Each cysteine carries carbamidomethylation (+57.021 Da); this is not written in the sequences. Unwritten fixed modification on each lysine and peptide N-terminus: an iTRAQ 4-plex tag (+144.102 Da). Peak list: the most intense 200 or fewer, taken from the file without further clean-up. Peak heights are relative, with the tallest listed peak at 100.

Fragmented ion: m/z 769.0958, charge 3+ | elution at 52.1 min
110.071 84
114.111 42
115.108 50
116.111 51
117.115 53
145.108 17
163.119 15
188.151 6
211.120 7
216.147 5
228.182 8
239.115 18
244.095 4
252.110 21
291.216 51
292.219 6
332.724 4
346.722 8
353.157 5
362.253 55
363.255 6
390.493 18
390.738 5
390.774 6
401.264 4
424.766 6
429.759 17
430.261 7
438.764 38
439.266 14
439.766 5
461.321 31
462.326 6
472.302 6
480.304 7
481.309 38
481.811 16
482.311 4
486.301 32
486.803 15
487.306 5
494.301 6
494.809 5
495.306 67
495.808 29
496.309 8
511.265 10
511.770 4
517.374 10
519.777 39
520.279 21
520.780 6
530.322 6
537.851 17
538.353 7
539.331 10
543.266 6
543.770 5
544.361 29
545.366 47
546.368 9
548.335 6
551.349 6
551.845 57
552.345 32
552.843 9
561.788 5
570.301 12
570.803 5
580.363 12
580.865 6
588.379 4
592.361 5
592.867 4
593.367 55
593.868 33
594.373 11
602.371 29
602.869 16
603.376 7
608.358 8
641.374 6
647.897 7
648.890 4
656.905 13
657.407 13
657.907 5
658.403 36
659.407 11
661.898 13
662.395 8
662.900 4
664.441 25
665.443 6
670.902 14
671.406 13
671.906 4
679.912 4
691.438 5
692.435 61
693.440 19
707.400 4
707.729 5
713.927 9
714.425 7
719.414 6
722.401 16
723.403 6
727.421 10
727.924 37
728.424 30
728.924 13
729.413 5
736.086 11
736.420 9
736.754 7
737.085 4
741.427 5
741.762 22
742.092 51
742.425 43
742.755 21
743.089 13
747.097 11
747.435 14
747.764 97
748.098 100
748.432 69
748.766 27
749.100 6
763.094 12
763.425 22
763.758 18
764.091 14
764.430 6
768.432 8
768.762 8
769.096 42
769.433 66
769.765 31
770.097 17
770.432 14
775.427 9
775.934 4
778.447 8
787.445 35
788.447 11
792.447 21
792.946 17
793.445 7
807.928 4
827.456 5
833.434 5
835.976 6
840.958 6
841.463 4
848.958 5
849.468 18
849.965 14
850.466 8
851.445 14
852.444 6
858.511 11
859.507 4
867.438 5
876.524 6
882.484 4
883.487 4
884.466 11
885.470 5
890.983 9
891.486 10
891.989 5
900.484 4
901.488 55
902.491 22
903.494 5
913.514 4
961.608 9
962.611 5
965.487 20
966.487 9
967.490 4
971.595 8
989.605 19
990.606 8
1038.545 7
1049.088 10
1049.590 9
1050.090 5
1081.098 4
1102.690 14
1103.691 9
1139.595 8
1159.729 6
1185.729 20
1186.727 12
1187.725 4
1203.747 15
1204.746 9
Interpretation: AGKFPSLLTHNENM[+15.9949]VAK
Estimated confidence: high
Other possibilities: none in contention
Modified residues: oxidation on M14; Calculated mass: 2304.2626 Da; Precursor mass error: +1.3 ppm; Matched intensity: 75%; Backbone bonds with an ion: 14 of 16; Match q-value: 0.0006; Protein: Large ribosomal subunit protein uL1 (RPL10A, P62906); Observed mass: 2304.266 Da; Residues the ladder does not order: G2-K3, P5-S6
Annotated peaks:
* 748.10 = parent-CH4SO+++ iso1
* 747.76 = parent-CH4SO+++
* 110.07 = imm. H
* 748.43 = parent-CH4SO+++ iso2
* 495.31 = b7++
* 769.43 = parent+++ iso1
* 692.44 = b4
* 551.85 = b8++
* 593.37 = b9-H2O++
* 362.25 = y2
* 901.49 = y7-CH4SO
* 117.12 = reporter ion
* 291.22 = y1
* 116.11 = reporter ion
* 115.11 = reporter ion
* 545.37 = b3
* 114.11 = reporter ion
* 769.10 = parent+++
* 438.76 = b6++
* 727.92 = b11++
* 658.40 = y5-CH4SO
* 787.45 = y6-CH4SO
* 593.87 = b9-H2O++ iso1
* 552.35 = b8++ iso1
* 486.30 = b7-H2O++
* 461.32 = y3
* 769.77 = parent+++ iso2
* 728.42 = b11++ iso1
* 544.36 = y4-CH4SO
* 602.37 = b9++
* 495.81 = b7++ iso1
* 748.77 = parent-CH4SO+++ iso3
* 664.44 = a4
* 763.43 = parent-NH3+++
* 902.49 = y7-CH4SO iso1
* 792.45 = b12++
* 252.11 = internal-HN
* 965.49 = y7
* 1185.73 = b9-H2O
* 693.44 = b4 iso1
* 989.61 = b7
* 239.12 = internal-TH
* 763.76 = parent-NH3+++ iso1
* 849.47 = b13++
* 792.95 = b12++ iso1
* 145.11 = tag ion
* 429.76 = b6-H2O++
* 770.10 = parent+++ iso3
* 722.40 = y5
* 602.87 = b9++ iso1
* 1203.75 = b9
* 486.80 = b7-H2O++ iso1
* 851.45 = y6
* 670.90 = b10++
* 1102.69 = b8
* 764.09 = parent-NH3+++ iso2
* 439.27 = b6++ iso1
* 849.97 = b13++ iso1
* 661.90 = b10-H2O++
* 728.92 = b11++ iso2
* 671.41 = b10++ iso1
* 1186.73 = b9-H2O iso1
* 763.09 = parent-H2O+++
* 788.45 = y6-CH4SO iso1
* 659.41 = y5-CH4SO iso1
* 594.37 = b9-H2O++ iso2
* 858.51 = b6-H2O
* 517.37 = a3
* 546.37 = b3 iso1
* 961.61 = a7
* 1204.75 = b9 iso1
* 966.49 = y7 iso1
* 1103.69 = b8 iso1
* 552.84 = b8++ iso2
* 346.72 = b4++
* 662.40 = b10-H2O++ iso1
* 971.60 = b7-H2O
* 496.31 = b7++ iso2
* 990.61 = b7 iso1
* 1139.60 = y9-CH4SO
* 608.36 = y4
* 850.47 = b13++ iso2
* 211.12 = internal-TH-CO
* 430.26 = b6-H2O++ iso1
* 1038.55 = y8-CH4SO
* 793.45 = b12++ iso2
* 603.38 = b9++ iso2
* 462.33 = y3 iso1
* 764.43 = parent-NH3+++ iso3
* 876.52 = b6
* 292.22 = y1 iso1
* 665.44 = a4 iso1
* 719.41 = b11-NH3++
* 543.27 = y8-NH3++
* 363.26 = y2 iso1
* 852.44 = y6 iso1
* 188.15 = a1
* 840.96 = b13-NH3++
* 723.40 = y5 iso1
* 833.43 = y6-H2O
* 439.77 = b6++ iso2
* 903.49 = y7-CH4SO iso2
* 543.77 = y8-NH3++ iso1
* 487.31 = b7-H2O++ iso2
* 729.41 = b11++ iso3
* 216.15 = b1
* 962.61 = a7 iso1
* 353.16 = internal-THN
* 244.10 = internal-NE
* 1187.73 = b9-H2O iso2
* 671.91 = b10++ iso2
* 841.46 = b13-NH3++ iso1
* 859.51 = b6-H2O iso1
* 662.90 = b10-H2O++ iso2
* 967.49 = y7 iso2

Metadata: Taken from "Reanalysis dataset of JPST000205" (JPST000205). Sample from Homo sapiens. Recorded for this sample: strain: HCT116; material: cells; health: colorectal cancer; itraq mix: metastatic clone (116, 117) vs non-metastatic parent clone (114, 115). enzyme=trypsin. Note that the instrument was LTQ Orbitrap Velos.